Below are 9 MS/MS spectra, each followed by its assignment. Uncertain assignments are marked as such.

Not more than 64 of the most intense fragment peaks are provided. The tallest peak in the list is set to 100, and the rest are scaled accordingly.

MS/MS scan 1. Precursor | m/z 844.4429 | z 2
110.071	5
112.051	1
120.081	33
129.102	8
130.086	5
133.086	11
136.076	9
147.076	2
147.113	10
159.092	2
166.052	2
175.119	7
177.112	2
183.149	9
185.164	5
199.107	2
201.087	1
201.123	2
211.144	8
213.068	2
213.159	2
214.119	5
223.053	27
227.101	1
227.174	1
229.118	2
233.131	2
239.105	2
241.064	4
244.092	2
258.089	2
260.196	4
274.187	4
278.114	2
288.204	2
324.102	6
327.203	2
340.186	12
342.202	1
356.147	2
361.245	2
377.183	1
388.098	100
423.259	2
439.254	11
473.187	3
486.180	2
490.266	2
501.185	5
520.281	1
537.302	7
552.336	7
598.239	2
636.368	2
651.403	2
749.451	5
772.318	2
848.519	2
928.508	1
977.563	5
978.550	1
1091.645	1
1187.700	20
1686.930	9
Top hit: C(pyrocam)PM(ox)LPLEVLVNYIK (confidence 0.75) or none of these (confidence 0.25)
Neutral mass: 1686.871 Da
Peak annotations: y1 = 147.11, y2 = 260.20, y3 = 423.26, y4 = 537.30, y5 = 636.37, y6 = 749.45, y7 = 848.52, y8 = 977.56, y10 = 1187.70, b2 = 241.06, b3 = 388.10, b4 = 501.19, b5 = 598.24, y1-H2O = 129.10, y1-NH3 = 130.09, y4-NH3 = 520.28, b2-H2O = 223.05, b3-CH4SO = 324.10, a2 = 213.07, a4 = 473.19, LP-CO internal = 183.15, VL-CO internal = 185.16, EV-CO internal = 201.12, LP internal = 211.14, VL internal = 213.16, VN internal = 214.12, EV internal = 229.12, NY internal = 278.11, LVN internal = 327.20, PLE internal = 340.19, LEV internal = 342.20, VNY internal = 377.18, PLEV internal = 439.25, LVNY internal = 490.27, PLEVL internal = 552.34, PLEVLV internal = 651.40, imm Y = 136.08

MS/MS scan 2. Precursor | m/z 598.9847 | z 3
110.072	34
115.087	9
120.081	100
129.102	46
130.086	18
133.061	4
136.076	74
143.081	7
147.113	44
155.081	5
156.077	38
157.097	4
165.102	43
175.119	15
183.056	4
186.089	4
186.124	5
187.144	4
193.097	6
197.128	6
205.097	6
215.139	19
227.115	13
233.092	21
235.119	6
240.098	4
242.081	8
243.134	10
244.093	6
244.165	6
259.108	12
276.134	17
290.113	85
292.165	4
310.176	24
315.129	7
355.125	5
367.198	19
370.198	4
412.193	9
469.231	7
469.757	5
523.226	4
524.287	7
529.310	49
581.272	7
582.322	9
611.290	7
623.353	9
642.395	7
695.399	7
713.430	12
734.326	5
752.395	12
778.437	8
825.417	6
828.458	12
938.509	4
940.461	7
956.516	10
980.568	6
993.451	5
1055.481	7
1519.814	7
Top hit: FQPPHHIITLAQGQAH (confidence 0.90)
Molecular formula: C82H123N25O21
Neutral mass: 1793.932 Da
Cleavage: one end was not made by the enzyme
Peak annotations: y1 = 156.08, y2 = 227.12, y4 = 412.19, y6 = 611.29, y8 = 825.42, y9 = 938.51, y9^2 = 469.76, y14 = 1519.81, b2 = 276.13, y5-NH3 = 523.23, b2-NH3 = 259.11, PPHH internal = 469.23, PPHHII internal = 695.40, imm H = 110.07, imm F = 120.08

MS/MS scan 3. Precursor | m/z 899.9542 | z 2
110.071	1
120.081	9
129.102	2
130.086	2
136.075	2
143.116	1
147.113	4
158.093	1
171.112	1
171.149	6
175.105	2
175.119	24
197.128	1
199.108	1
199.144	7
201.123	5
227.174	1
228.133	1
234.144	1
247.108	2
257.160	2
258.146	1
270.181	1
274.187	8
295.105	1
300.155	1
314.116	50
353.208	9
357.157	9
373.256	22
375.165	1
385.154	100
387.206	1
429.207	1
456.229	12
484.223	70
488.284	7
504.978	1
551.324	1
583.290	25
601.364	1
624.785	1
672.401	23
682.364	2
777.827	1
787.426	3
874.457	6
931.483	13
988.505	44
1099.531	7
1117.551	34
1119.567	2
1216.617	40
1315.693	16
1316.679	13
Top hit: C(pyrocam)VAAVVVEGGSDALDVVR (confidence 0.70) or none of these (confidence 0.30)
Neutral mass: 1797.894 Da
Peak annotations: y1 = 175.12, y2 = 274.19, y3 = 373.26, y4 = 488.28, y5 = 601.36, y6 = 672.40, y7 = 787.43, y8 = 874.46, y9 = 931.48, y10 = 988.51, y11 = 1117.55, y12 = 1216.62, y13 = 1315.69, b3 = 314.12, b4 = 385.15, b5 = 484.22, b6 = 583.29, b7 = 682.36, y1-NH3 = 158.09, y2-NH3 = 257.16, y11-H2O = 1099.53, a4 = 357.16, a5 = 456.23, VA-CO internal = 143.12, VA internal = 171.11, VV-CO internal = 171.15, VV internal = 199.14, AVV internal = 270.18, DAL internal = 300.16

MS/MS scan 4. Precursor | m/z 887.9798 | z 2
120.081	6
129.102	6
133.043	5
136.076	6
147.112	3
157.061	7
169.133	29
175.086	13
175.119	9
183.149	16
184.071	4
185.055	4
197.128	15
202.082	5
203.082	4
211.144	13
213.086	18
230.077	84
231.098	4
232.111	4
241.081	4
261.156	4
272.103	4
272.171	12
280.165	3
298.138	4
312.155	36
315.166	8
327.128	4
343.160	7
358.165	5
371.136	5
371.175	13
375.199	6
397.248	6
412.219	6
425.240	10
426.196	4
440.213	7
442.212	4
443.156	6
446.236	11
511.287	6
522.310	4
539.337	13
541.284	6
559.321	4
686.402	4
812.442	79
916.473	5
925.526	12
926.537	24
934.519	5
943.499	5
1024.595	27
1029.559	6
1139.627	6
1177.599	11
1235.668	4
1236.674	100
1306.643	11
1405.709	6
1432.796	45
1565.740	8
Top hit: NN(deam)IPVPDVLPAC(cam)LVPR (confidence 0.60) or N(deam)NIPVPDVLPAC(cam)LVPR (confidence 0.35)
Localization is not certain.
Neutral mass: 1773.945 Da
Peak annotations for the first candidate: y1 = 175.12, y2 = 272.17, y7 = 812.44, y8 = 925.53, y9 = 1024.60, y10 = 1139.63, y11 = 1236.67, y13 = 1432.80, b2 = 230.08, b3 = 343.16, b4 = 440.21, a2 = 202.08, a3 = 315.17, a4 = 412.22, PV-CO internal = 169.13, IP-CO internal = 183.15, PV internal = 197.13, IP internal = 211.14, PD internal = 213.09, VPD internal = 312.16, N(deam)IPV internal = 425.24, LPAC(cam) internal = 442.21, imm C(cam) = 133.04

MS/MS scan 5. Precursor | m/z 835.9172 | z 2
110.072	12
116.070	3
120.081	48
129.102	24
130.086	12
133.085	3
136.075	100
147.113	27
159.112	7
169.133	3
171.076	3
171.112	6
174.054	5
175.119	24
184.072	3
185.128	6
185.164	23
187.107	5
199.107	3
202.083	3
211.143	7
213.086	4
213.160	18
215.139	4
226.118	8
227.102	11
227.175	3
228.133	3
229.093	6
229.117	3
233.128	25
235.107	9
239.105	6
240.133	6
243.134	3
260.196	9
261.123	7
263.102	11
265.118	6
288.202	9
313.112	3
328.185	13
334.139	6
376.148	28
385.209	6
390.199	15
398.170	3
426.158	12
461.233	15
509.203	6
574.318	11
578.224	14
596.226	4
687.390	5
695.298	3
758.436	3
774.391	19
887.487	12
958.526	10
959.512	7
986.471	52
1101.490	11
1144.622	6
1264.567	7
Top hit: (fo)-SFYTSVAEALLANEK (confidence 0.75) or S(fo)FYTSVAEALLANEK (confidence 0.10) or none of these (confidence 0.15)
Localization is not certain.
Neutral mass: 1669.820 Da
Peak annotations for the first candidate: y1 = 147.11, y3 = 390.20, y4 = 461.23, y5 = 574.32, y7 = 758.44, y8 = 887.49, y9 = 958.53, y11 = 1144.62, b2 = 263.10, b3 = 426.16, y1-H2O = 129.10, y1-NH3 = 130.09, b4-H2O = 509.20, b5-H2O = 596.23, b6-H2O = 695.30, a2 = 235.11, a3 = 398.17, SV-CO internal = 159.11, VA internal = 171.11, AL internal = 185.13, SV internal = 187.11, LL internal = 227.18, YT internal = 265.12, AEAL internal = 385.21, imm F = 120.08, imm Y = 136.08

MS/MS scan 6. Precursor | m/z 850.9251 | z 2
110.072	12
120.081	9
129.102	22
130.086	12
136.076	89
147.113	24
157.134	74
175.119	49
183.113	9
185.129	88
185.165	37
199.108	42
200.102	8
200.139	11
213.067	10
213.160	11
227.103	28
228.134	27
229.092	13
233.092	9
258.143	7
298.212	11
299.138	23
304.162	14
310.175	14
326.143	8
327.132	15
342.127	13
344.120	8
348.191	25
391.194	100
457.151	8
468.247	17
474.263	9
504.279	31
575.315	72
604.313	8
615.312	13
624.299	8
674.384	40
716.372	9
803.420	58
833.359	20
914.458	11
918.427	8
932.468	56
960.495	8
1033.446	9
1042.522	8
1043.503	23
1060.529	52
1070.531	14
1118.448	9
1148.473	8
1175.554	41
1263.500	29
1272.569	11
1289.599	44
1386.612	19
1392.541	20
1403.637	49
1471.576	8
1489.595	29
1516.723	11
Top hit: ALLNNDQEEVAISER (confidence 0.99)
Molecular formula: C70H117N21O28
Neutral mass: 1699.836 Da
Cleavage: one end was not made by the enzyme
Peak annotations: y1 = 175.12, y2 = 304.16, y3 = 391.19, y4 = 504.28, y5 = 575.32, y6 = 674.38, y7 = 803.42, y8 = 932.47, y9 = 1060.53, y10 = 1175.55, y11 = 1289.60, y12 = 1403.64, y13 = 1516.72, b2 = 185.13, b3 = 298.21, y8-H2O = 914.46, y9-H2O = 1042.52, y9-NH3 = 1043.50, y11-NH3 = 1272.57, y12-NH3 = 1386.61, b6-NH3 = 624.30, a2 = 157.13, LN-CO internal = 200.14, LN internal = 228.13, NN internal = 229.09, NND internal = 344.12

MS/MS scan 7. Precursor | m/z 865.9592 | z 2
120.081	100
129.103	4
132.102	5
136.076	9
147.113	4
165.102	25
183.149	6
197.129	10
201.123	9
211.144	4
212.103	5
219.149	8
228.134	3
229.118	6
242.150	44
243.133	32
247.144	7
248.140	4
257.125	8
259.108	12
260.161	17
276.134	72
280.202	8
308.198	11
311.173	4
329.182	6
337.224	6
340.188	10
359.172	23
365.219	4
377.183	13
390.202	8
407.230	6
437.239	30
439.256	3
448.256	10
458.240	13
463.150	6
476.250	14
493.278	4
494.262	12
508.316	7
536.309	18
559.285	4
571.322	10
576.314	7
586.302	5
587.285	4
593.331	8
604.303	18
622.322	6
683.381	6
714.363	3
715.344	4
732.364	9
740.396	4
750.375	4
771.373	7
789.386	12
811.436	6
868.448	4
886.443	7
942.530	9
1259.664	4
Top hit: FQTVQQGPPIEVFQL (confidence 0.99)
Molecular formula: C81H123N19O23
Neutral mass: 1729.904 Da
Cleavage: one end was not made by the enzyme
Peak annotations: y1 = 132.10, y2 = 260.16, y3 = 407.23, y8 = 942.53, b2 = 276.13, b3 = 377.18, b4 = 476.25, b5 = 604.30, b6 = 732.36, b7 = 789.39, b8 = 886.44, y2-H2O = 242.15, y2-NH3 = 243.13, y3-NH3 = 390.20, b2-NH3 = 259.11, b3-H2O = 359.17, b4-H2O = 458.24, b5-H2O = 586.30, b5-NH3 = 587.29, b6-H2O = 714.36, b6-NH3 = 715.34, b7-H2O = 771.37, a2 = 248.14, a4 = 448.26, a5 = 576.31, PI-CO internal = 183.15, TV internal = 201.12, PI internal = 211.14, VF-CO internal = 219.15, VQ internal = 228.13, EV internal = 229.12, VF internal = 247.14, QQ internal = 257.13, PPI internal = 308.20, QTV-H2O internal = 311.17, QTV internal = 329.18, PIE internal = 340.19, GPPI internal = 365.22, PPIE internal = 437.24, PIEV internal = 439.26, PPIEV internal = 536.31, PPIEVF internal = 683.38, imm F = 120.08

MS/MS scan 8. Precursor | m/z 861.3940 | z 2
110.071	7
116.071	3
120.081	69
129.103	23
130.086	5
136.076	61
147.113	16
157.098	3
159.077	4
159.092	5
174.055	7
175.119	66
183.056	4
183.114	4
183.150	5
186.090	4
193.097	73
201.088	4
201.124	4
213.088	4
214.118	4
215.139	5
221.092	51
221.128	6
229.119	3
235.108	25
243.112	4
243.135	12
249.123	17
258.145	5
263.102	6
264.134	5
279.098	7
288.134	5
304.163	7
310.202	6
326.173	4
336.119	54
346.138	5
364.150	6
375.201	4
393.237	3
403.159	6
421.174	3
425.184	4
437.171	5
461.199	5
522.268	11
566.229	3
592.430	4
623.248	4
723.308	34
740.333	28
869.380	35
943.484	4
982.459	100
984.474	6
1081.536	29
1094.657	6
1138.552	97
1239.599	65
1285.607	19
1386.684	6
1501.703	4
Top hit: GYDFTGVLEW(diox)FAER (confidence 0.90)
Molecular formula: C80H108N18O25
Neutral mass: 1720.773 Da
Peak annotations: y1 = 175.12, y2 = 304.16, y3 = 375.20, y4 = 522.27, y6 = 869.38, y8 = 1081.54, y9 = 1138.55, y10 = 1239.60, y11 = 1386.68, y12 = 1501.70, b2 = 221.09, b3 = 336.12, b7 = 740.33, b9 = 982.46, y5-NH3 = 723.31, b5-H2O = 566.23, b6-H2O = 623.25, a2 = 193.10, GV-CO internal = 129.10, GV internal = 157.10, TG internal = 159.08, AE internal = 201.09, LE-CO internal = 215.14, FT-CO internal = 221.13, DF-CO internal = 235.11, LE internal = 243.14, FT internal = 249.12, TGV internal = 258.15, DF internal = 263.10, YD internal = 279.10, DFT-H2O internal = 346.14, DFT internal = 364.15, DFTG internal = 421.17, imm F = 120.08, imm Y = 136.08, imm W = 159.09

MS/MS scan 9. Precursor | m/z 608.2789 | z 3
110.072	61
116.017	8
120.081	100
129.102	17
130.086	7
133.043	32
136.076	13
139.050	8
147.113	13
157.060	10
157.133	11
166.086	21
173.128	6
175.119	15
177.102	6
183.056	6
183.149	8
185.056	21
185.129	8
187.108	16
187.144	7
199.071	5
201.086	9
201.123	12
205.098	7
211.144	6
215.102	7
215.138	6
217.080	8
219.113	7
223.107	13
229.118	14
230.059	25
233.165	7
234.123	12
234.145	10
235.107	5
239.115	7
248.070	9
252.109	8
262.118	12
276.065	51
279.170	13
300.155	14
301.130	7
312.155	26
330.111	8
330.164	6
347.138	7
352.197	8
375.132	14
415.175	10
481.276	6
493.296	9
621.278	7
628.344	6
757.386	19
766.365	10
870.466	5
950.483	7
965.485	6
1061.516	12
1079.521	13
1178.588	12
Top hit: C(cam)DVEAITHLYHNFGF (confidence 0.75) or none of these (confidence 0.25)
Neutral mass: 1821.815 Da
Peak annotations: y1 = 166.09, y2 = 223.11, y5 = 621.28, b2 = 276.07, b3 = 375.13, y2-H2O = 205.10, a1 = 133.04, a2 = 248.07, a3 = 347.14, VEA internal = 300.16, ITH internal = 352.20, YHN internal = 415.18, imm H = 110.07, imm F = 120.08, imm Y = 136.08

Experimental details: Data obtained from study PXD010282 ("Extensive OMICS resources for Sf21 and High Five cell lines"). Species in the dataset: Spodoptera frugiperda and Trichoplusia ni. Protein cleavage by trypsin. These are deconvoluted peaks, so an ion of higher charge, the precursor included, can appear at its 1+ m/z.